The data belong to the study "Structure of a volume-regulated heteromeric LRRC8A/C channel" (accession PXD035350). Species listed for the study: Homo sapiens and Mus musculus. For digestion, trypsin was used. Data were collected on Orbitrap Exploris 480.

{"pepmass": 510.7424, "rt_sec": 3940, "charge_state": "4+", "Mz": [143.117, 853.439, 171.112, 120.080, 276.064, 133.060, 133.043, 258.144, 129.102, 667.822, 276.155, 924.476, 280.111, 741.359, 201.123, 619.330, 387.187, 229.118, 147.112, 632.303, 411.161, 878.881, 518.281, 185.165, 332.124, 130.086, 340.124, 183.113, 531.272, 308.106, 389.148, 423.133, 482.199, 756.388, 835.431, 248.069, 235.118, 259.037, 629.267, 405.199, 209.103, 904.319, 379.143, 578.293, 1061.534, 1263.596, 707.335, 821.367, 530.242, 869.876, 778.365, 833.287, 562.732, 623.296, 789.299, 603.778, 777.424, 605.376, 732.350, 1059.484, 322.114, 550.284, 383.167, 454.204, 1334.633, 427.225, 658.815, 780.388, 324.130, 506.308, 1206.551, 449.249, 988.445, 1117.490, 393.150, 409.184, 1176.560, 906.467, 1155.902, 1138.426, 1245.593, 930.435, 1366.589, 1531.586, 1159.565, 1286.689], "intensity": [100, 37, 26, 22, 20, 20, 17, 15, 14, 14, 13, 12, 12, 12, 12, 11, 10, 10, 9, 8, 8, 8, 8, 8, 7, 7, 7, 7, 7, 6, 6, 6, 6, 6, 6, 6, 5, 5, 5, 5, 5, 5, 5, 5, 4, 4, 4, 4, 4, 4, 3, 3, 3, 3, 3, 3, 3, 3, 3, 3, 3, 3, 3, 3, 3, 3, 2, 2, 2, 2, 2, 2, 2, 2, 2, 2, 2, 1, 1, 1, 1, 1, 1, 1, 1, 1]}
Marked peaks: 147.112 -> y(1) +K | 276.155 -> y(2) +E | 405.199 -> y(3) +E | 518.281 -> y(4) +L | 619.330 -> y(5) +T | 756.388 -> y(6) +H | 853.439 -> y(7) +P | 427.225 -> y(7)²⁺ | 924.476 -> y(8) +A | 1061.534 -> y(9) +H | 531.272 -> y(9)²⁺ | 1176.560 -> y(10) +D | 1263.596 -> y(11) +S | 632.303 -> y(11)²⁺ | 1334.633 -> y(12) +A | 667.822 -> y(12)²⁺ | 741.359 -> y(13)²⁺ +F | 821.367 -> y(14)²⁺ +C[Carbamidomethyl] | 878.881 -> y(15)²⁺ +D | 171.112 -> b(2) +AV | 129.102 -> y(1)-H2O | 130.086 -> y(1)-NH3 | 258.144 -> y(2)-H2O | 387.187 -> y(3)-H2O | 835.431 -> y(7)-H2O | 906.467 -> y(8)-H2O | 1245.593 -> y(11)-H2O | 623.296 -> y(11)-H2O²⁺ | 658.815 -> y(12)-H2O²⁺ | 732.350 -> y(13)-H2O²⁺ | 869.876 -> y(15)-H2O²⁺ | 143.117 -> a(2) | 201.123 -> internal ID-CO | 209.103 -> internal HA | 229.118 -> internal ID | 235.118 -> internal PH | 248.069 -> internal DC[Carbamidomethyl]-CO | 276.064 -> internal DC[Carbamidomethyl] | 280.111 -> internal C[Carbamidomethyl]F-CO | 308.106 -> internal C[Carbamidomethyl]F | 322.114 -> internal SDH-H2O | 324.130 -> internal DHA | 340.124 -> internal SDH | 379.143 -> internal C[Carbamidomethyl]FA | 389.148 -> internal IDC[Carbamidomethyl] | 411.161 -> internal ASDH | 423.133 -> internal DC[Carbamidomethyl]F | 449.249 -> internal PHTL | 578.293 -> internal PHTLE | 707.335 -> internal PHTLEE | 120.080 -> imm. F | 133.043 -> imm. C(cam)
Sequence: AVIDC[Carbamidomethyl]FASDHAPHTLEEK, confident, 99%
Modifications: carbamidomethylation on C5; Chemical formula: C88H134N24O30S; Theoretical neutral mass: 2038.9418 Da; Precursor error: -0.7 ppm; Explained intensity: 82%; Backbone bonds with an ion: 16 of 17; Order not fixed by the main ion series: A1-V2